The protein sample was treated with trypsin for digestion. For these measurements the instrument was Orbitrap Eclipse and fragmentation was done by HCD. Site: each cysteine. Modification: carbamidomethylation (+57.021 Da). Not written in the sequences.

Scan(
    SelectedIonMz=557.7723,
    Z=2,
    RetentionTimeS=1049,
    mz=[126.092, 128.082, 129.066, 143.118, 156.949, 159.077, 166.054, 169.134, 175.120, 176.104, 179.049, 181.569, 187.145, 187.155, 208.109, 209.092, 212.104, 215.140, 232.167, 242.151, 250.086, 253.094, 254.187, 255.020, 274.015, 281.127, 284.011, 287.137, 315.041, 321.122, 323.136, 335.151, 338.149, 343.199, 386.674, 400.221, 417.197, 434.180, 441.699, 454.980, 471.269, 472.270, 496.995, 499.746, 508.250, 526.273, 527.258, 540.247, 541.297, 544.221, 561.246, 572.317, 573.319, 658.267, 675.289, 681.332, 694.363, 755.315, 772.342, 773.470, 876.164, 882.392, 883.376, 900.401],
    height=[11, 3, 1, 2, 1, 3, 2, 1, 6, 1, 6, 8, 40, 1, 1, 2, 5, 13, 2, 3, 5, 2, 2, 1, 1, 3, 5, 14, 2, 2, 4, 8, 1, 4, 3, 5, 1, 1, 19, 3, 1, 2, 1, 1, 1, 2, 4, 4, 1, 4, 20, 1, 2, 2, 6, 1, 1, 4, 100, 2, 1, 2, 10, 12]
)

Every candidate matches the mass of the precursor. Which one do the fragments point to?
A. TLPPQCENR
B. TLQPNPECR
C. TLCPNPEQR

Select B (TLQPNPECR). Matched b and y ions stand at 3 for A, 11 for B and 3 for C.

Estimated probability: 0.99
Identified fragments:
772.34,y6
187.15,a2
561.25,y4
441.70,y7-H2O++
215.14,b2
900.40,y7
883.38,y7-NH3
335.15,y2
675.29,y5
175.12,y1
212.10,int(PN)
544.22,y4-NH3
343.20,b3
755.32,y6-NH3
242.15,int(LQ)
386.67,y6++
281.13,y4++
658.27,y5-NH3
882.39,y7-H2O
338.15,y5++